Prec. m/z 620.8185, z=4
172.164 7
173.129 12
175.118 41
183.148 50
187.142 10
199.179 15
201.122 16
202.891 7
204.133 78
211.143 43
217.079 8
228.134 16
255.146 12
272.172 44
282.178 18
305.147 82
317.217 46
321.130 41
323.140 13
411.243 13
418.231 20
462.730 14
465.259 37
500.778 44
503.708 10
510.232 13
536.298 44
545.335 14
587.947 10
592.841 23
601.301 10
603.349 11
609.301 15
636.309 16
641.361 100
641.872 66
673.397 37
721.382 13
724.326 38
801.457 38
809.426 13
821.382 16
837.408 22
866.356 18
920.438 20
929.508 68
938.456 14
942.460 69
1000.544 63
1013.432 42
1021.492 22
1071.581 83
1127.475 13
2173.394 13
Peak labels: 175.12 (y1 +R), 545.34 (y4 +EKL), 673.40 (y5 +Q), 801.46 (y6 +Q), 929.51 (y8 +GA), 465.26 (y8^2+), 1000.54 (y9 +A), 500.78 (y9^2+), 1071.58 (y10 +A), 536.30 (y10^2+), 592.84 (y11^2+ +L), 641.36 (y12^2+ +P), 721.38 (y13^2+ +C[+57.0215]), 201.12 (b2 +VT), 510.23 (b5 +GDH), 609.30 (b6 +V), 305.15 (b6^2+), 724.33 (b7 +D), 837.41 (b8 +L), 938.46 (b9 +T), 920.44 (b9-18), 1021.49 (b10-18), 173.13 (a2), 183.15 (internal-PL-28), 211.14 (internal-PL), 282.18 (internal-PLA)
Interpretation: VTGDHVDLTTC[+57.0215]PLAAGAQQEKLR
Estimated confidence: 99%
Mods: carbamidomethylation on C11
Formula: C104H174N32O36S
Explained intensity: 60%
Measured neutral mass: 2479.245 Da
Residues the ladder does not order: V1-T2, G3-H5, G16-A17, E20-L22

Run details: The sample is from Homo sapiens. Sample conditions: material: urine; method: MStern blot, Q Exactive, 75 min gradient, DDA. Enzymatic digestion was performed using trypsin. Tandem mass spectra were obtained by HCD.